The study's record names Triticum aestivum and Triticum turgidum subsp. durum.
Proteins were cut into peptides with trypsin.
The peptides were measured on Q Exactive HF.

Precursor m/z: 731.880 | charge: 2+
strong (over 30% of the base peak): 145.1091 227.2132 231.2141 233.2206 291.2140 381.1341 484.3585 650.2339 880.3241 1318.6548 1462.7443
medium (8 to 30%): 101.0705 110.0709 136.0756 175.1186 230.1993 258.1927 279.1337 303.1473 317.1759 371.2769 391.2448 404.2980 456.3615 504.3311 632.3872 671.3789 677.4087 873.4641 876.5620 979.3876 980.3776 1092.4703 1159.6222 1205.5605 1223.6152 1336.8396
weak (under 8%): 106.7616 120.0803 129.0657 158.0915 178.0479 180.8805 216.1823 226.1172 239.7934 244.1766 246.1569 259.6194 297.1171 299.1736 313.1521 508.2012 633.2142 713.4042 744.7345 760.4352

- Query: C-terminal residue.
  It is arginine (R).

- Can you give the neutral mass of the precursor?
  1461.745 Da. Working: subtract the proton mass 1.00728 from the m/z, then multiply by 2.

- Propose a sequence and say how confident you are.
  [iTRAQ4plex]-LLLVTEGPDGC[Methylthio]R [very high]

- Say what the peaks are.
  - prec, 1462.7443
- intact tag, 145.1091
- y3, 381.1341
- y8, 880.3241
- y6, 650.2339
- b3, 484.3585
- y10, 1092.4703
- b2, 371.2769
- y9, 979.3876
- y11, 1205.5605
- b1, 258.1927
- y1, 175.1186
- a1, 230.1993
- a3, 456.3615
- y6-NH3, 633.2142
- y1-NH3, 158.0915

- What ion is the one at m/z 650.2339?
  The peak at m/z 650.2339 is assigned to y6, which represents the last 6 residues (GPDGCR), charge 1+.

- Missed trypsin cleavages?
  It has none.